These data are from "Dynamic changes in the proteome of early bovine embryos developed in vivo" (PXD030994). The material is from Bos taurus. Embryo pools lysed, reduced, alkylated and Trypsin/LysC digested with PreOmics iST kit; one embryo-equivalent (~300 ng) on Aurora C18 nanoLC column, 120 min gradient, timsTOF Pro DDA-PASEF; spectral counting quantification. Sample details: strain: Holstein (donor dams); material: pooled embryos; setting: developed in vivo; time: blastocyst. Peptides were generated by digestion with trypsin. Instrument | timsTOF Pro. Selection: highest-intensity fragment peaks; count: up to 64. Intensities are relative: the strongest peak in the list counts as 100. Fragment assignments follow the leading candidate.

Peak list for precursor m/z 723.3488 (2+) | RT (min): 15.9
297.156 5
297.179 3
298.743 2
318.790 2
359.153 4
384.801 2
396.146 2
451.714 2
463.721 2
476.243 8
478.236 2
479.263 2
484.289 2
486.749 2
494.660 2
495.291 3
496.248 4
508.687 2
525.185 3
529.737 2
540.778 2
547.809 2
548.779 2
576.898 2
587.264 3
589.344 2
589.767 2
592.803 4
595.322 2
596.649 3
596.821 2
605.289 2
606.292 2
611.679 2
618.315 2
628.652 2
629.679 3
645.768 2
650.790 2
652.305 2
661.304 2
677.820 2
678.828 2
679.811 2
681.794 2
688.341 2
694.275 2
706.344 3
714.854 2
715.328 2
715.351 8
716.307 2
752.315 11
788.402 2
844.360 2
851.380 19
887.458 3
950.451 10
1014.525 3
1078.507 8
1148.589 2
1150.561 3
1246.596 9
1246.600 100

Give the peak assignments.
y(5) 476.243, y(6) +E 605.289, y(7) +M[Oxidation] 752.315, y(8) +V 851.380, y(9) +V 950.451, y(11) +GA 1078.507, y(13) +PA 1246.600, b(3) +AQP 297.156, b(6) +AGA 496.248, b(7) +V 595.322, y(6)-H2O 587.264, y(14)-H2O^2 678.828, b(6)-H2O 478.236, precursor-NH3^2 714.854, internal PAGAVV 495.291

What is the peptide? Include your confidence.
AQPAGAVVM[Oxidation]EGSNAK (99%)

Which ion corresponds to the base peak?
Identity of m/z 1246.600: y(13) - the last 13 residues (PAGAVVMEGSNAK), charge 1+.